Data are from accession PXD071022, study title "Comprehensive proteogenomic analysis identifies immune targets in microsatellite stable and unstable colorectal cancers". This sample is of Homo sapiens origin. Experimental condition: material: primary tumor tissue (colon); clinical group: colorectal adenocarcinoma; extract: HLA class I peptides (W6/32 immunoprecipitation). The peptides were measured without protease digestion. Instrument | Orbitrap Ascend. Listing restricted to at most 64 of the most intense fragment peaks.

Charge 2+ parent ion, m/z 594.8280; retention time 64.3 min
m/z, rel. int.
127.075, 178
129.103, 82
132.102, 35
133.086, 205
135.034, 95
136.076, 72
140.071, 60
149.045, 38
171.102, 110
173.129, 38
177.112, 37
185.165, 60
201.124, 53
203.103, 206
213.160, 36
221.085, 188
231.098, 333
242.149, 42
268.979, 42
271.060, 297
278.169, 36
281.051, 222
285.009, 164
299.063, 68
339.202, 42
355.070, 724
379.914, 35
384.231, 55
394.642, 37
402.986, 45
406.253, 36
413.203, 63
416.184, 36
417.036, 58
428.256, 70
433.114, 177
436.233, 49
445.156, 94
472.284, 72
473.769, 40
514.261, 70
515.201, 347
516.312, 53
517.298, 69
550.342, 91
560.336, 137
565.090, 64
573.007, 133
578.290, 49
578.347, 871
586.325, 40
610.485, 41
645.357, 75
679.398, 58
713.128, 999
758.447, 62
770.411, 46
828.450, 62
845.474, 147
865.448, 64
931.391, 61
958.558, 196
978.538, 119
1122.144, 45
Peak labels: {"y1+ +L": 132.102, "y4+ +KEQ": 517.298, "y5+ +Q": 645.357, "y6+ +L": 758.447, "y7+ +S": 845.474, "y8+ +L": 958.558, "b2+ +TE": 231.098, "y2-H2O+": 242.149, "y7-NH3+": 828.450, "b4-H2O+": 413.203, "a2+": 203.103}
Peptide candidates:
1) TELSLQKEQL	99%
Modifications: none
Molecular formula: C51H89N13O19
Mass error: +1.4 ppm
Share of listed intensity explained: 16%
Cleavages seen: 6 of 9
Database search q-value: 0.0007
From protein: Tripartite motif-containing protein 29 (TRIM29, Q14134)
Location: 269-278
Organism: Homo sapiens
Order not fixed by the main ion series: T1-E2, K7-Q9